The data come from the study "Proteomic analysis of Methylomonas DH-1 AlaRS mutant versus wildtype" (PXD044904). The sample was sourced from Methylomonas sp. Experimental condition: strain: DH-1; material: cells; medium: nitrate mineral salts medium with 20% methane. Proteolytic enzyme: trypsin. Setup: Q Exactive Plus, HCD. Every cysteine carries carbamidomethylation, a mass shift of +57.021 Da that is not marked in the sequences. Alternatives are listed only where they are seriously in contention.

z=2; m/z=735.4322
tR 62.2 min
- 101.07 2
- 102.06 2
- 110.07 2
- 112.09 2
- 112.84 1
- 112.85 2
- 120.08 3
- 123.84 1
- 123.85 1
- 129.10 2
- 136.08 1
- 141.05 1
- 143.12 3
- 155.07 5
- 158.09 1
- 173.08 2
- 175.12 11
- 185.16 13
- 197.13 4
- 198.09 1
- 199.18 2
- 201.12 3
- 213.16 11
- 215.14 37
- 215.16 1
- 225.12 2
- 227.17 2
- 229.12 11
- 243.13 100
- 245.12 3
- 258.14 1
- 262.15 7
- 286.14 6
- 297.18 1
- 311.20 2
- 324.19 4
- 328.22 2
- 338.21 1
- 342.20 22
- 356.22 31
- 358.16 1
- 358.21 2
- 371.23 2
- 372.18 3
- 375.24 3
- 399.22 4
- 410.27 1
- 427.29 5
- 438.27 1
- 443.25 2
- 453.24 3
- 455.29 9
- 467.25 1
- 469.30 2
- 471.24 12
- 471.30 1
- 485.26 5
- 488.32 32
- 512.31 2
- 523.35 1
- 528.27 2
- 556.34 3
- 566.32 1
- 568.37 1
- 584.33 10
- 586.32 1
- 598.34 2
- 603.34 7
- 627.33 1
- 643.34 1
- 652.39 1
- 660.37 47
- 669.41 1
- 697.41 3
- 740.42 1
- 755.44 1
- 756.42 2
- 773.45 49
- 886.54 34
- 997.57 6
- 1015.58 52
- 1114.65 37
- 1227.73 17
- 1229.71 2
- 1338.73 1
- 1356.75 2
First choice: IEIVEIIGDLLSR
ID confidence: confident
Alternative assignments: none in contention
Chemical formula: C66H116N16O21
Bond coverage: 11 of 12
Peak assignments: 175.12 (y1 +R), 262.15 (y2 +S), 375.24 (y3 +L), 488.32 (y4 +L), 603.34 (y5 +D), 660.37 (y6 +G), 773.45 (y7 +I), 886.54 (y8 +I), 1015.58 (y9 +E), 1114.65 (y10 +V), 1227.73 (y11 +I), 243.13 (b2 +IE), 356.22 (b3 +I), 455.29 (b4 +V), 584.33 (b5 +E), 697.41 (b6 +I), 158.09 (y1-NH3), 245.12 (y2-NH3), 358.21 (y3-NH3), 586.32 (y5-NH3), 643.34 (y6-NH3), 755.44 (y7-H2O), 756.42 (y7-NH3), 997.57 (y9-H2O), 225.12 (b2-H2O), 338.21 (b3-H2O), 566.32 (b5-H2O), 215.14 (a2), 328.22 (a3), 427.29 (a4), 556.34 (a5), 185.16 (int(IV-CO)), 199.18 (int(II-CO)), 201.12 (int(LS)), 213.16 (int(IV)), 227.17 (int(II)), 229.12 (int(VE)), 286.14 (int(IGD)), 324.19 (int(EIV-H2O)), 342.20 (int(EIV)), 399.22 (int(IIGD)), 471.24 (int(EIVE)), 102.06 (immonium E), 112.09 (immonium R-NH3)